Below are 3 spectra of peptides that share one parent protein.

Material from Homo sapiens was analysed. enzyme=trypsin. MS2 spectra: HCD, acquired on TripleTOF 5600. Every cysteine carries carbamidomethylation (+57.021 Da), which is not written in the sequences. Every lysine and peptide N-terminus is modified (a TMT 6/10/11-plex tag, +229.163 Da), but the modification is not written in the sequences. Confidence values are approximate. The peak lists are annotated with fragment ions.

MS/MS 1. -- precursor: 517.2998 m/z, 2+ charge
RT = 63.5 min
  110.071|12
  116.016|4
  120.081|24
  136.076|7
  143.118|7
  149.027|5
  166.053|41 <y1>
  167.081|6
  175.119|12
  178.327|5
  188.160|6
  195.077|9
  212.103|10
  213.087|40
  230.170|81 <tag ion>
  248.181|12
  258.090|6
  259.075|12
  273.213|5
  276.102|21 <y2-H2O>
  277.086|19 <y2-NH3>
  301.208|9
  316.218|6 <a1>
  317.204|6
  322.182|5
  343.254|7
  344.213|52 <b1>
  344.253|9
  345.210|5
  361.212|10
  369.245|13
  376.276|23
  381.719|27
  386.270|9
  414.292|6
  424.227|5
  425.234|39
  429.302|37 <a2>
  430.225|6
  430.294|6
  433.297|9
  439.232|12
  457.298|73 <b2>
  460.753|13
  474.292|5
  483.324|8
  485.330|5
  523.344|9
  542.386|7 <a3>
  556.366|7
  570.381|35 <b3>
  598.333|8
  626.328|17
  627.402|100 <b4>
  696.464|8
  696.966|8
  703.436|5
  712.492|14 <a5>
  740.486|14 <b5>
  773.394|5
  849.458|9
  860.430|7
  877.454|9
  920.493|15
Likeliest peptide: NIIGLQM[+15.9949]
Match confidence: firm
Alternatives: none

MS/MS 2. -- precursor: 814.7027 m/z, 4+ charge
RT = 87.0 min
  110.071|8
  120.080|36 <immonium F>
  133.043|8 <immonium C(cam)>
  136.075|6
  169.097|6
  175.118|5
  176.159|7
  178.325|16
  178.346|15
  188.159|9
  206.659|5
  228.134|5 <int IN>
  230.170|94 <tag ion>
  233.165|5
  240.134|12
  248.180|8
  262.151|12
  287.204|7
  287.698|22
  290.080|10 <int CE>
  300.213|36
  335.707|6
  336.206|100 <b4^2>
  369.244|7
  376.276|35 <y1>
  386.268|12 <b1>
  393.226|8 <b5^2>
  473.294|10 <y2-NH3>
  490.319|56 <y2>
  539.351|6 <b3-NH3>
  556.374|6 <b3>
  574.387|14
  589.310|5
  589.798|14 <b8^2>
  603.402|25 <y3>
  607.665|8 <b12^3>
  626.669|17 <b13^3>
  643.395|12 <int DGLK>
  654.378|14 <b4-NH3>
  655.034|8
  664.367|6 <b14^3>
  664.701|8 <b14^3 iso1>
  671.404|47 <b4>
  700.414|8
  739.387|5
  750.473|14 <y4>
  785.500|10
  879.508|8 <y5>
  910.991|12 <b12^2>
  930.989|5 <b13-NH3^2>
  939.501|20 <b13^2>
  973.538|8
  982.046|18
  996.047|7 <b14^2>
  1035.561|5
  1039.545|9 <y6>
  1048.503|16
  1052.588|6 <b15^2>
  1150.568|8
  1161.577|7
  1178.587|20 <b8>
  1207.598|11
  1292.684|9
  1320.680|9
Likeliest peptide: RIGN[+0.9840]NFMDGLKDGIILCEFINK
Match confidence: firm
Alternatives: none

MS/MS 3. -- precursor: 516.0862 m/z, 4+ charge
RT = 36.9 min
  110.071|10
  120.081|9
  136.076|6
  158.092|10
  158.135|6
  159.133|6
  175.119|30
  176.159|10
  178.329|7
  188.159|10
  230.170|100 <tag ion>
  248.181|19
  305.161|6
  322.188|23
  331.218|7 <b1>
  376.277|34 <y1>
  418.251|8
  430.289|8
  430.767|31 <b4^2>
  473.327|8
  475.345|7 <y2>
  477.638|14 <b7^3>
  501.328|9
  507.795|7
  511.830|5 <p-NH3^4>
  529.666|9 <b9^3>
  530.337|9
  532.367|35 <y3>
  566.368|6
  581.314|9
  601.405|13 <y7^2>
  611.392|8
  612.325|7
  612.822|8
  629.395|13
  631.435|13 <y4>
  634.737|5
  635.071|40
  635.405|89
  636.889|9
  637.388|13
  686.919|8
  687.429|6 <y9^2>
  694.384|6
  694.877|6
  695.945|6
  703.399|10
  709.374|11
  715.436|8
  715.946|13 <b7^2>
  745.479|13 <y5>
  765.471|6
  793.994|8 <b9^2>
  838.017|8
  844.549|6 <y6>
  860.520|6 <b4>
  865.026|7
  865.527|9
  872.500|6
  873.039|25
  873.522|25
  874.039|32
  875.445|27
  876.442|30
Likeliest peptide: TKGN[+0.9840]KVNVGVK
Match confidence: firm
Alternatives: none

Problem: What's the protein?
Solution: Calponin-1 (CNN1, P51911).

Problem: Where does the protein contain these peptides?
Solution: RIGNNFMDGLKDGIILCEFINK (45-66), TKGNKVNVGVK (133-143), NIIGLQM (162-168).

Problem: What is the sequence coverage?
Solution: 13% (40 of 297 residues).